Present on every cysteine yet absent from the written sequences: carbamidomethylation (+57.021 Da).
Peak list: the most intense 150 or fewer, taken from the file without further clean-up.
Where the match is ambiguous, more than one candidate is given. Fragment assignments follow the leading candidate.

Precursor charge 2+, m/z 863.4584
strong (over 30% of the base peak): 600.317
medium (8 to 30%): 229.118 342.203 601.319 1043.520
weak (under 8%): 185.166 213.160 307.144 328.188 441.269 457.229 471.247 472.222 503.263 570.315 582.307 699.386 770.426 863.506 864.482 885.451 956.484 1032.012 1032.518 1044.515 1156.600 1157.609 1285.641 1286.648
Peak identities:
307.14,y2 +CK
503.26,y4 +PV
600.32,y5 +P
699.39,y6 +V
885.45,y8 +DA
1043.52,y10 +SA
1156.60,y11 +I
1285.64,y12 +E
229.12,b2 +LD
342.20,b3 +L
441.27,b4 +V
570.32,b5 +E
770.43,b7 +IS
956.48,b9 +AD
185.17,internal-LV-CO
213.16,internal-LV
328.19,internal-DLV
457.23,internal-DLVE
601.32,y5 isotope
1044.52,y10 isotope
1157.61,y11 isotope
1286.65,y12 isotope
Best hit: LDLVEISADAVPPVCK
Posterior probability: 99%
Could also be: nothing close
Precursor error: +0.2 ppm | Bonds covered: 12 of 15 | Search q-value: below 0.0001 | From protein: Translation initiation factor IF-3 (infC, Q88K26) | Neutral mass: 1724.902 Da | Residues the ladder does not order: L1-D2, P13-V14, C15-K16

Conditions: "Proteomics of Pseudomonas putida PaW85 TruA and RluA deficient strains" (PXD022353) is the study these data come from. The sample comes from Pseudomonas putida KT2440. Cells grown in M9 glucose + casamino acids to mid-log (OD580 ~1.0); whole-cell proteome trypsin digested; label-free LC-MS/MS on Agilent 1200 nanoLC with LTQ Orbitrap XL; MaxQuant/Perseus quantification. Recorded for this sample: strain: PaW85 (KT2440 isogenic); material: whole cells; genotype: rluA deletion; medium: M9 glucose + casamino acids; time: mid-log phase. Proteolysis was carried out with trypsin. Recorded on LTQ Orbitrap XL.